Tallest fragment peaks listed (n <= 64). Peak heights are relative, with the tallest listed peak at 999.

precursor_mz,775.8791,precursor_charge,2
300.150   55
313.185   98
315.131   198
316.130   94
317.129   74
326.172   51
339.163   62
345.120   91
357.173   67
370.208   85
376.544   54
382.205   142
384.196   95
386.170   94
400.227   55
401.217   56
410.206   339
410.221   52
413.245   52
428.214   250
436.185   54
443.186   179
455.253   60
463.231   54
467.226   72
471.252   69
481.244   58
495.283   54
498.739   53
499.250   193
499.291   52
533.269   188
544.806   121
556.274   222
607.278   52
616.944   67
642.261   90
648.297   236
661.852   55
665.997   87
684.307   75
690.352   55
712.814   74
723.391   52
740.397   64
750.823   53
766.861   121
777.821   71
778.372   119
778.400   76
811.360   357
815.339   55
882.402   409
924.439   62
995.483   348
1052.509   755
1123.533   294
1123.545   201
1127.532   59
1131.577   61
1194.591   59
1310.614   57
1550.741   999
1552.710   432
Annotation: 313.185 internal AAGL, 315.131 internal GADA, 316.130 internal WE, 339.163 b4-H2O, 357.173 b4, 410.206 b5-H2O, 428.214 b5, 481.244 b6-H2O, 499.250 b6, 533.269 y4, 556.274 b7, 648.297 y5, 740.397 b9, 766.861 precursor-H2O++, 811.360 y6, 882.402 y7, 995.483 y8, 1052.509 y9, 1123.545 y10, 1194.591 y11, 1550.741 precursor
Assignment: LGADAAGLAYDAWEK (confidence 99%)
PTMs: none | Molecular formula: C70H103N17O23 | Calculated mass: 1549.7413 Da | Error: +1.5 ppm | Backbone bonds with an ion: 8 of 14 | Source protein: Signal recognition particle receptor FtsY (ftsY, Q57AW4) | Organism: Brucella abortus | Observed mass: 1549.744 Da

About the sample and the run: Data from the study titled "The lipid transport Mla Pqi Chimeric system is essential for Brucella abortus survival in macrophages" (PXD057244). The material is from Brucella abortus. The sample: material: cell lysate; extract: Strep-tag affinity pull-down of MpcA (MagStrep XT beads). The digestion used trypsin. Measurements were performed with timsTOF Pro as the instrument.